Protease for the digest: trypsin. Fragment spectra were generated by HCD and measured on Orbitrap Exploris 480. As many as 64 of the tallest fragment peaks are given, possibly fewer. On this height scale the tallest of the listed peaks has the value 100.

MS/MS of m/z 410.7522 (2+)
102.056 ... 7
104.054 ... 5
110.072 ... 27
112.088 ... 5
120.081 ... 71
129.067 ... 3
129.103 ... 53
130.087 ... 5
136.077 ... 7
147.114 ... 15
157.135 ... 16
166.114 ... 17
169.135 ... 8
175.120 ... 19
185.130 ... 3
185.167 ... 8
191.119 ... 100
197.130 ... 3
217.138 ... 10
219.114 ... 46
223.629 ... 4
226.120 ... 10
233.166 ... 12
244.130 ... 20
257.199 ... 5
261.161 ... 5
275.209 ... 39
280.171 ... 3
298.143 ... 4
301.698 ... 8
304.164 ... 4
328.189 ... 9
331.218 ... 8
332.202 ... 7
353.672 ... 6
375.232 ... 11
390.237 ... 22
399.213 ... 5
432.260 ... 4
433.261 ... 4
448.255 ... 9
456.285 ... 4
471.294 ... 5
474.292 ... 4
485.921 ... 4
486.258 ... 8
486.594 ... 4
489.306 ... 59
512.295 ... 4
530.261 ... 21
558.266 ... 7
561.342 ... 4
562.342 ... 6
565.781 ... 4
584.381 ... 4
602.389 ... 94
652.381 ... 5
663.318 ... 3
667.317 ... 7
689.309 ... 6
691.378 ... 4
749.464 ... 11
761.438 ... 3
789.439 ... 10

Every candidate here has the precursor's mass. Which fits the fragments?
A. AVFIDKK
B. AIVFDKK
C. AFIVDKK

Candidate C, AFIVDKK. Matching the b and y ions to the spectrum gives 5 for A, 6 for B and 10 for C.

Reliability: 0.99
Assignments: 147.114 -> y_1, 275.209 -> y_2, 390.237 -> y_3, 489.306 -> y_4, 602.389 -> y_5, 301.698 -> y_5++, 749.464 -> y_6, 375.232 -> y_6++, 219.114 -> b_2, 332.202 -> b_3, 129.103 -> y_1-H2O, 130.087 -> y_1-NH3, 257.199 -> y_2-H2O, 471.294 -> y_4-H2O, 584.381 -> y_5-H2O, 191.119 -> a_2, 233.166 -> int(FI-CO), 244.130 -> int(DK), 261.161 -> int(FI), 328.189 -> int(IVD), 456.285 -> int(IVDK), 120.081 -> immonium F